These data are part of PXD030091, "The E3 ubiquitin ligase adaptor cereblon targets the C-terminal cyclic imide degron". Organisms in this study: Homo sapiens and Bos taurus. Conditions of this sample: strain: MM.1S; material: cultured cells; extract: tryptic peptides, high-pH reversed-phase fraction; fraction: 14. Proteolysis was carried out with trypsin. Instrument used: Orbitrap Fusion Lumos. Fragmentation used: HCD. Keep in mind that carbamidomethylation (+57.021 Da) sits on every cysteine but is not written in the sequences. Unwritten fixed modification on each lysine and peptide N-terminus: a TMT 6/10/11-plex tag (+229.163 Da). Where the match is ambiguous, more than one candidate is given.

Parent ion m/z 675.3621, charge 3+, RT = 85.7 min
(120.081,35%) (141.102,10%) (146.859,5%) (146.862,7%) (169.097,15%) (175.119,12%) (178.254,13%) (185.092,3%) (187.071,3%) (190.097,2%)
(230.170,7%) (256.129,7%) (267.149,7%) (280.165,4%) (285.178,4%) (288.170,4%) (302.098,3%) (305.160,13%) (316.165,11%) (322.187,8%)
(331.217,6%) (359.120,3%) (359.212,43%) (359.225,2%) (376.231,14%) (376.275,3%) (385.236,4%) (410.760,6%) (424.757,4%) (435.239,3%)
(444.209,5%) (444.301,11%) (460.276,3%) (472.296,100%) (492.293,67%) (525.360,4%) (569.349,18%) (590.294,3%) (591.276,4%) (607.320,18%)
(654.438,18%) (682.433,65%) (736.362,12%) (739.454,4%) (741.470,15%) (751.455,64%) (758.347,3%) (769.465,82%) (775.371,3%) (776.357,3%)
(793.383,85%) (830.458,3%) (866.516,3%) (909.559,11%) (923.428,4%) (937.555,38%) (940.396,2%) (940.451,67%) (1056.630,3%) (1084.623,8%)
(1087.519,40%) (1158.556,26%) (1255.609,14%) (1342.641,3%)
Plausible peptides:
1) ELPLSPAFFGEDGIFR, probability 99%
Modified residues: only the fixed ones | Formula: C93[13C]4H143N20[15N]O26 | Monoisotopic mass: 2023.0618 Da | Bond coverage: 14 of 15 | From protein: Pre-B-cell leukemia transcription factor-interacting protein 1 (PBXIP1, Q96AQ6) | Position in protein: 635-650 | Precursor neutral mass: 2023.064 Da
Ion assignments:
imm F: 120.081
int. PA-CO: 141.102
int. PA: 169.097
y1: 175.119
int. SP: 185.092
int. GE: 187.071
tag ion: 230.170
int. SPA: 256.129
int. GED: 302.098
y2-NH3: 305.160
int. PAF: 316.165
y2: 322.187
a1: 331.217
int. GEDG: 359.120
b1: 359.212
a2: 444.301
b2: 472.296
y4: 492.293
b3: 569.349
y5-NH3: 590.294
y5: 607.320
a4: 654.438
b4: 682.433
y6: 736.362
a5: 741.470
b5-H2O: 751.455
b5: 769.465
y7-H2O: 775.371
y7-NH3: 776.357
y7: 793.383
b6: 866.516
a7: 909.559
y8-NH3: 923.428
b7: 937.555
y8: 940.451
a8: 1056.630
b8: 1084.623
y9: 1087.519
y10: 1158.556
y11: 1255.609
y12: 1342.641